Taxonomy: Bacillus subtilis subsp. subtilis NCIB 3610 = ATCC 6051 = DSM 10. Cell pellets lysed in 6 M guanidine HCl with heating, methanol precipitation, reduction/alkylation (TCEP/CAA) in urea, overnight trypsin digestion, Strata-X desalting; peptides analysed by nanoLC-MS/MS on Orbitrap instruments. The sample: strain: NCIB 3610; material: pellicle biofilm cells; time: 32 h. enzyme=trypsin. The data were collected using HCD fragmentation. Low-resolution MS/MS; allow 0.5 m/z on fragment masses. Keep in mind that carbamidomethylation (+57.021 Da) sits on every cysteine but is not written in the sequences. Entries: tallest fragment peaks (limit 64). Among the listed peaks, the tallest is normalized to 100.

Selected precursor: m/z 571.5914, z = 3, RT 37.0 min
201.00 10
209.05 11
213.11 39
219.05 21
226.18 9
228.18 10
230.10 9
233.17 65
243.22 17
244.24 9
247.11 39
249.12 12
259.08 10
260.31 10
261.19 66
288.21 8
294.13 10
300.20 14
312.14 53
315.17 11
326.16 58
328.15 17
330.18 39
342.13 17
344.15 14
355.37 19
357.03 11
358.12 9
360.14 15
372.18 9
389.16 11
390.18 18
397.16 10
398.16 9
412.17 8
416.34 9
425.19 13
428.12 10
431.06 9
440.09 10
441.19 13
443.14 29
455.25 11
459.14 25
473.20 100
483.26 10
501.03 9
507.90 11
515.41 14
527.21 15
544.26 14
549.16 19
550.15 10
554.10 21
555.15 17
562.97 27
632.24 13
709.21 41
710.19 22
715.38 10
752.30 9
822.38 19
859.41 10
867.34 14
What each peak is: {"288.21": "y2", "389.16": "y3", "549.16": "y4", "709.21": "y5", "822.38": "y6", "213.11": "b2", "342.13": "b3", "473.20": "b4", "372.18": "y3-NH3", "710.19": "y5 isotope"}
Putative IDs:
  LVEMSNGCICCTLR | 0.99
Mods: only the fixed ones; Chemical formula: C67H117N21O23S4; Precursor mass error: +0.6 ppm; Bond coverage: 8 of 13; Source protein: Zinc chaperone YciC (yciC, P94400); Residues: 63-76; Organism: Bacillus subtilis; Precursor neutral mass: 1711.752 Da; Order taken from the database: L1-V2, S5-C8, L13-R14